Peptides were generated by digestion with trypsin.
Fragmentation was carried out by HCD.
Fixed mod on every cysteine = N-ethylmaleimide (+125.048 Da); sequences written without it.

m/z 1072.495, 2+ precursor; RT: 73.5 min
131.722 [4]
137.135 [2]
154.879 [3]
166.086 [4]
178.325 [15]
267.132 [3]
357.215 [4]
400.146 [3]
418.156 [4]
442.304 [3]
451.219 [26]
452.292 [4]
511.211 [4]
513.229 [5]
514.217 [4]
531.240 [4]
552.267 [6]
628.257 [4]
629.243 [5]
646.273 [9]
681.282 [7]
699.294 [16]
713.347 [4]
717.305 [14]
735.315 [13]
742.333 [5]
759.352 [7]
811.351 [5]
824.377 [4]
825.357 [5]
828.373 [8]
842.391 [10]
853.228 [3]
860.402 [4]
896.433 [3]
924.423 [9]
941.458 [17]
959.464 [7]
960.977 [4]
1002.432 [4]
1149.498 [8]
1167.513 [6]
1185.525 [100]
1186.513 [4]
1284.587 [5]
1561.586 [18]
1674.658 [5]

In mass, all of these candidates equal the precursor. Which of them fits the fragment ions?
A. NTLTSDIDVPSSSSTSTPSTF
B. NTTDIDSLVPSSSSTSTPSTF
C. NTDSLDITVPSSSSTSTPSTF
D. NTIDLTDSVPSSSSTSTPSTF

Choose C, NTDSLDITVPSSSSTSTPSTF. Matches among the b and y ions: 8 for A, 8 for B, 12 for C and 8 for D.

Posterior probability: 0.99
Assigned peaks: {"y1": 166.086, "y2": 267.132, "y4": 451.219, "y5": 552.267, "y12": 1185.525, "y13": 1284.587, "b4": 418.156, "b5": 531.240, "b6": 646.273, "b7": 759.352, "b8": 860.402, "b9": 959.464, "y12-H2O": 1167.513, "b4-H2O": 400.146, "b5-H2O": 513.229, "b5-NH3": 514.217, "b6-H2O": 628.257, "b6-NH3": 629.243, "b7-NH3": 742.333, "b8-H2O": 842.391, "b9-H2O": 941.458}